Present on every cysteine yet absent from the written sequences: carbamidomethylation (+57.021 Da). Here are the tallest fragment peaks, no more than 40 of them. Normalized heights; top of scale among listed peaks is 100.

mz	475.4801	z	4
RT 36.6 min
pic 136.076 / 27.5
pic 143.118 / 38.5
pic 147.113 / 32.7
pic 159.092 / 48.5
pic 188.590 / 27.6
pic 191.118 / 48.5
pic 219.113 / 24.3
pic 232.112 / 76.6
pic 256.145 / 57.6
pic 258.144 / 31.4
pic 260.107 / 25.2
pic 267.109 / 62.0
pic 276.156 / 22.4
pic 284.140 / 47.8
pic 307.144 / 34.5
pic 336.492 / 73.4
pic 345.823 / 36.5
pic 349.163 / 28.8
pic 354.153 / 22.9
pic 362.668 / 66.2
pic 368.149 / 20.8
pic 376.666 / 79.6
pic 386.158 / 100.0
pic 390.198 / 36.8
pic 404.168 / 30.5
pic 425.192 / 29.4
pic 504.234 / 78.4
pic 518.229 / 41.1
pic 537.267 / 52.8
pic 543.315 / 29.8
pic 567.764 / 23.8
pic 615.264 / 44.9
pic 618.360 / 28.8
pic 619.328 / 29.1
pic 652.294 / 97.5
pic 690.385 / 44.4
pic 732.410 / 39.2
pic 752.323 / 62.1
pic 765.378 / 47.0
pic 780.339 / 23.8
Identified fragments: {"147.113": "y1 +K", "276.156": "y2 +E", "390.198": "y3 +N", "537.267": "y4 +F", "652.294": "y5 +D", "765.378": "y6 +I", "267.109": "b2 +HE", "404.168": "b3 +H", "615.264": "b5 +PN", "752.323": "b6 +H", "376.666": "b6++", "425.192": "b7++ +P", "518.229": "b8++ +W", "345.823": "b8+++", "567.764": "b9++ +V", "258.144": "y2-H2O", "386.158": "b3-H2O", "368.149": "b6-NH3++", "256.145": "internal-PW-CO", "284.140": "internal-PW", "349.163": "internal-HPN", "159.092": "Imm-W"}
Interpretation: HEHPNHPWVIDFNEK 99%
Modifications: none | Molecular formula: C87H119N25O24 | Theoretical neutral mass: 1897.8860 Da | Error: +2.8 ppm | Matched intensity: 58% | Precursor neutral mass: 1897.891 Da | Stretches of unproven order: H1-E2, P4-N5

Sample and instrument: The protein sample was treated with trypsin for digestion. Dissociation method: HCD.